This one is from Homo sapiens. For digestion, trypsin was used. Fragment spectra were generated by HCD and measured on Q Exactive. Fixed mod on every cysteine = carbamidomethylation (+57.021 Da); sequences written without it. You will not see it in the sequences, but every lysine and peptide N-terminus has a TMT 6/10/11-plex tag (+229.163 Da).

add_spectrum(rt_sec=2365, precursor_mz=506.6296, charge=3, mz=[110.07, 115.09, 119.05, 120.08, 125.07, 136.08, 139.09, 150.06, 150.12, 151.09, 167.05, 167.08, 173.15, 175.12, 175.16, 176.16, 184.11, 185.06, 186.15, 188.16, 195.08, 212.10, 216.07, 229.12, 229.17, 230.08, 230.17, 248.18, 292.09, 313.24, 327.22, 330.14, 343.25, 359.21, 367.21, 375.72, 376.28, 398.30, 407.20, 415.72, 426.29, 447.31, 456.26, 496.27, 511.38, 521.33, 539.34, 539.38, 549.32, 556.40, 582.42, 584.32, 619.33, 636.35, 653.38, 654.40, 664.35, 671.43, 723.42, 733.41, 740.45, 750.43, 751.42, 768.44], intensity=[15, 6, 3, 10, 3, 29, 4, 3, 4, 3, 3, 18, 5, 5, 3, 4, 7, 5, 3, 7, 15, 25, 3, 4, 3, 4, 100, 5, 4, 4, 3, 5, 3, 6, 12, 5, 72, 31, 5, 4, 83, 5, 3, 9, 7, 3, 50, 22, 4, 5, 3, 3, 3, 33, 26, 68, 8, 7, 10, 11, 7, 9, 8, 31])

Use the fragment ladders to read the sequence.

The precursor appears at m/z 506.6296 with charge 3+; its neutral mass is 1516.867 Da.

The y series is read from the C-terminus and starts from water plus a proton (19.018):
y1 376.28: +357.26 = K(+229.16)
y2 539.34: +163.06 = Y
y3 653.38: +114.04 = N
y4 750.43: +97.05 = P
The gap from the last y ion to the whole peptide (MH+) is 767.44, which corresponds to a stretch that the mass alone does not identify

b series, N-terminal residue first, counted from a proton (1.007):
b1 327.22: +326.21 = P with the terminal +229.16
b2 426.29: +99.07 = V
b3 539.38: +113.09 = L/I
b4 654.40: +115.02 = D
b5 768.44: +114.04 = N

PVIDNPNYK, calculated mass 1516.866 Da, is the peptide that was matched. Caveat: nothing in these steps tells L from I.

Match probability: 99%
Peak identities: 136.08 Imm-Y, 184.11 int NP-CO, 212.10 int NP, 229.12 int ID, 230.08 int DN, 230.17 whole tag, 327.22 b1, 367.21 y4-NH3^2, 375.72 y4^2, 376.28 y1, 398.30 a2, 426.29 b2, 511.38 a3, 521.33 y2-H2O, 539.34 y2, 539.38 b3, 636.35 y3-NH3, 653.38 y3, 654.40 b4, 733.41 y4-NH3, 740.45 a5, 750.43 y4, 751.42 b5-NH3, 768.44 b5